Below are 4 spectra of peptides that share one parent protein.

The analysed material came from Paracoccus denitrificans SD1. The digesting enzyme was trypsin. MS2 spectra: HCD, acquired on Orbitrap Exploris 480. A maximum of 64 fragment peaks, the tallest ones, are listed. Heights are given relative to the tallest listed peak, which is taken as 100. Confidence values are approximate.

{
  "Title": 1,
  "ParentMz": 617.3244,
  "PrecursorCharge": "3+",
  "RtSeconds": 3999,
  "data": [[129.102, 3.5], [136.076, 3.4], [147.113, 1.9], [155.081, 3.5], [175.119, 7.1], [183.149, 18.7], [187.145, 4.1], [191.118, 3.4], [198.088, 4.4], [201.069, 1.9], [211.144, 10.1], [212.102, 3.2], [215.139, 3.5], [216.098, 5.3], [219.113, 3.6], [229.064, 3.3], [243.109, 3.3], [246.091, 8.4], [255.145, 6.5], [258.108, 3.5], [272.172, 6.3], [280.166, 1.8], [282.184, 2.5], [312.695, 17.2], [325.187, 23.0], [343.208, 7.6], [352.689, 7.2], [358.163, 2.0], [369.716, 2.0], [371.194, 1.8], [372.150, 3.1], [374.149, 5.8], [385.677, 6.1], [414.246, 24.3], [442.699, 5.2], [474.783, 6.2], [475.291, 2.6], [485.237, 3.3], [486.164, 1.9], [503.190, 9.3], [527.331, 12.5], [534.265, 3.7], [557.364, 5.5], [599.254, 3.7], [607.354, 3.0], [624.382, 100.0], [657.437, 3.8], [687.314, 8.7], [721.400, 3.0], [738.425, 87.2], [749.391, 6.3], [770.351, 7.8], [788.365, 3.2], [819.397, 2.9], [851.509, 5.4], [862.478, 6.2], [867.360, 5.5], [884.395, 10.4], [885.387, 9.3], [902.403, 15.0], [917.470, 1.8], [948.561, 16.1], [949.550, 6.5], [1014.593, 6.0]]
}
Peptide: MNQELATNPLNPLAAPR (confidence 99%)
Marked peaks: 175.119 -> y1 | 183.149 -> int. PL-CO | 198.088 -> int. TN-H2O | 211.144 -> int. PL | 212.102 -> int. NP | 216.098 -> int. TN | 229.064 -> b2-NH3 | 243.109 -> int. NQ | 246.091 -> b2 | 255.145 -> y2-NH3 | 258.108 -> int. QE | 272.172 -> y2 | 312.695 -> y6^2 | 325.187 -> int. NPL | 343.208 -> y3 | 369.716 -> y7^2 | 371.194 -> int. QEL | 372.150 -> int. NQE | 374.149 -> b3 | 414.246 -> y4 | 474.783 -> y9^2 | 485.237 -> int. NQEL | 486.164 -> b4-NH3 | 503.190 -> b4 | 527.331 -> y5 | 599.254 -> b5-NH3 | 607.354 -> y6-NH3 | 624.382 -> y6 | 687.314 -> b6 | 721.400 -> y7-NH3 | 738.425 -> y7 | 770.351 -> b7-H2O | 788.365 -> b7 | 851.509 -> y8 | 884.395 -> b8-H2O | 902.403 -> b8 | 948.561 -> y9

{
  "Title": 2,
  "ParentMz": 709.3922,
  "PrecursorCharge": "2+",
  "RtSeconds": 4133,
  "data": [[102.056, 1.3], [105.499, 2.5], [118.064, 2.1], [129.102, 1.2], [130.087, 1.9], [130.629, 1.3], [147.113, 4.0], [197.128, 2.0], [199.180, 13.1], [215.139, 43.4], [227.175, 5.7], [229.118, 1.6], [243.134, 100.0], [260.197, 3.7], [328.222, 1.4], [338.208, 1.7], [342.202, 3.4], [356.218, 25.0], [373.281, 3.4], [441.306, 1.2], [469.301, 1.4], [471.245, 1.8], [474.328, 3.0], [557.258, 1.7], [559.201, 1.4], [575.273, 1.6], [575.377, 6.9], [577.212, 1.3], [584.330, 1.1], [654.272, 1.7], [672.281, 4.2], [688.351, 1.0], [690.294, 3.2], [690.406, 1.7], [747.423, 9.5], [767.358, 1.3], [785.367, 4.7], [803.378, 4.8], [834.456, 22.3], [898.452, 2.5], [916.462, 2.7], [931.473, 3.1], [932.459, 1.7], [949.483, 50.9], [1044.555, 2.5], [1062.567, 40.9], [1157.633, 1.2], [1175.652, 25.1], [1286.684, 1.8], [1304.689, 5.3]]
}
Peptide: IEILDSGDTTLLK (confidence 99%)
Marked peaks: 102.056 -> imm. E | 129.102 -> y1-H2O | 130.087 -> y1-NH3 | 147.113 -> y1 | 199.180 -> int. IL-CO | 215.139 -> a2 | 227.175 -> int. IL | 229.118 -> int. LD | 243.134 -> b2 | 260.197 -> y2 | 328.222 -> a3 | 338.208 -> b3-H2O | 342.202 -> int. ILD | 356.218 -> b3 | 373.281 -> y3 | 441.306 -> a4 | 469.301 -> b4 | 471.245 -> int. EILD | 474.328 -> y4 | 575.377 -> y5 | 584.330 -> b5 | 690.406 -> y6 | 747.423 -> y7 | 834.456 -> y8 | 931.473 -> y9-H2O | 932.459 -> y9-NH3 | 949.483 -> y9 | 1044.555 -> y10-H2O | 1062.567 -> y10 | 1157.633 -> y11-H2O | 1175.652 -> y11 | 1286.684 -> y12-H2O | 1304.689 -> y12

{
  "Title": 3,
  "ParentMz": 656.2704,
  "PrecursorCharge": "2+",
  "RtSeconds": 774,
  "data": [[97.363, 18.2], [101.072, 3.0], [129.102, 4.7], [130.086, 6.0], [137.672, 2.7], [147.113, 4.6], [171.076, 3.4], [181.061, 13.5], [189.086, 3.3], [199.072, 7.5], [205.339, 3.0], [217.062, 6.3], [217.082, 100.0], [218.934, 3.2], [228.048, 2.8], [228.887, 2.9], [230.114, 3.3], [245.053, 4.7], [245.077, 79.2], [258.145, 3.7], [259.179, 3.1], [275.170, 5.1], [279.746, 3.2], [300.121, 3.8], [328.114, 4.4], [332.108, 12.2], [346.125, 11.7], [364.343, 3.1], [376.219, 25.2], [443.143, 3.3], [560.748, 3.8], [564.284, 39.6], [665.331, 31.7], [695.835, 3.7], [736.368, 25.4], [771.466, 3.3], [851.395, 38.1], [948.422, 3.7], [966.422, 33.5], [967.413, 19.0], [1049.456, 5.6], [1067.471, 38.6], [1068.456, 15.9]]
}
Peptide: DETDDATGMTQK (confidence 99%)
Marked peaks: 101.072 -> imm. Q | 129.102 -> y1-H2O | 130.086 -> y1-NH3 | 147.113 -> y1 | 217.082 -> a2 | 230.114 -> int. TQ | 245.077 -> b2 | 258.145 -> y2-NH3 | 275.170 -> y2 | 328.114 -> b3-H2O | 332.108 -> int. TDD | 346.125 -> b3 | 376.219 -> y3 | 443.143 -> b4-H2O | 564.284 -> y5 | 665.331 -> y6 | 736.368 -> y7 | 851.395 -> y8 | 966.422 -> y9 | 1049.456 -> y10-H2O | 1067.471 -> y10

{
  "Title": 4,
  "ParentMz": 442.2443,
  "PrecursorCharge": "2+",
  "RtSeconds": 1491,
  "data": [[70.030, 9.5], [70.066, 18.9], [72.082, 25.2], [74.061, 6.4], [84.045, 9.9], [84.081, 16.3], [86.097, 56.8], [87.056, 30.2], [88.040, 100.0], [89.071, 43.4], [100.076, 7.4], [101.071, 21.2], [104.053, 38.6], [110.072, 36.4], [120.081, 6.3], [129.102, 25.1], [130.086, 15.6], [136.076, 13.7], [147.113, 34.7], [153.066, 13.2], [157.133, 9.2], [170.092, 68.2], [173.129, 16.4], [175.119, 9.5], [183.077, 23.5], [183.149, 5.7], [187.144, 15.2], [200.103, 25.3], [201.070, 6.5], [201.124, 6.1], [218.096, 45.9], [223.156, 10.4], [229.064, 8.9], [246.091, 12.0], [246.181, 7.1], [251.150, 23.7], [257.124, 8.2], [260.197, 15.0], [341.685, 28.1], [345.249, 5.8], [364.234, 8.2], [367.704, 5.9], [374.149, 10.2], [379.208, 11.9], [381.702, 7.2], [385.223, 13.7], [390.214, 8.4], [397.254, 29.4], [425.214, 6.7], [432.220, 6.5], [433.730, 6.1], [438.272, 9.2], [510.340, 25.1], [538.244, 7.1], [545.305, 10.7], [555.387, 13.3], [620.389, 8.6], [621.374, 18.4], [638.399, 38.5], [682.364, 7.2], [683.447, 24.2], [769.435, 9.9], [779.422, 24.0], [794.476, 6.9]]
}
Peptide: NMQLHIK (confidence 99%)
Marked peaks: 84.045 -> imm. Q-NH3 | 84.081 -> imm. K-NH3 | 86.097 -> imm. L/I | 87.056 -> a1 | 101.071 -> imm. Q | 104.053 -> imm. M | 110.072 -> imm. H | 129.102 -> y1-H2O | 130.086 -> y1-NH3 | 147.113 -> y1 | 218.096 -> a2 | 229.064 -> b2-NH3 | 246.091 -> b2 | 260.197 -> y2 | 364.234 -> int. LHI | 374.149 -> b3 | 379.208 -> int. QLH | 385.223 -> y6^2 | 397.254 -> y3 | 433.730 -> parent-NH3^2 | 510.340 -> y4 | 621.374 -> y5-NH3 | 638.399 -> y5 | 769.435 -> y6
Apparently also in the isolation window: AQGAPIVVK (2+, m/z 441.77): 200.103 -> b2 | 246.181 -> y2 | 257.124 -> b3 | 345.249 -> y3 | 425.214 -> b5 | 555.387 -> y5 | 683.447 -> y7

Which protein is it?
DNA-directed RNA polymerase subunit beta' (rpoC, A1B017).

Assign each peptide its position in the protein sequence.
MNQELATNPLNPLAAPR (1-17), NMQLHIK (975-981), DETDDATGMTQK (1044-1055), IEILDSGDTTLLK (1259-1271).

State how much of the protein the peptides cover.
49 of 1402 residues; coverage 3%.